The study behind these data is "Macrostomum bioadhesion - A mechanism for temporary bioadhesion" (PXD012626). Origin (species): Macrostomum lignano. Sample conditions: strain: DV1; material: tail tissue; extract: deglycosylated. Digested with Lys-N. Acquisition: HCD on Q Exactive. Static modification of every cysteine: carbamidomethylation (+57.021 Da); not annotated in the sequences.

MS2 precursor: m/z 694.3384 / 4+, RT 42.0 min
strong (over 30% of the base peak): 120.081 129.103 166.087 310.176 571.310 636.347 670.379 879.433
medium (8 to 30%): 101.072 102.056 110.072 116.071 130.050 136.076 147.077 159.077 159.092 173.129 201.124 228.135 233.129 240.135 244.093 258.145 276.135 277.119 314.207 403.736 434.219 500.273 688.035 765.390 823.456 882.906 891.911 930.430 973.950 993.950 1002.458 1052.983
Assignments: 166.087 [y1 +F] | 636.347 [y5] | 765.390 [y6 +E] | 879.433 [y7 +N] | 930.430 [y15++] | 973.950 [y16++ +S] | 1002.458 [y17++ +G] | 1052.983 [y18++ +T] | 258.145 [b2 +KE] | 500.273 [b4 +EI] | 571.310 [b5 +A] | 670.379 [b6 +V] | 891.911 [b16++] | 276.135 [y2-H2O] | 277.119 [y2-NH3] | 993.950 [y17-NH3++] | 240.135 [b2-H2O] | 882.906 [b16-H2O++] | 159.077 [int(TG)] | 173.129 [int(VT-CO)] | 201.124 [int(VT)] | 228.135 [int(LN)] | 244.093 [int(NE)] | 101.072 [Q immonium] | 102.056 [E immonium] | 120.081 [F immonium]
Proposed sequence: KEEIAVTGSGCFREMSLNESRVQF
Reliability: tentative
Close rivals: KEEIAVTGSGCFREMSINESRVQF, tentative
Leucine and isoleucine cannot be told apart here.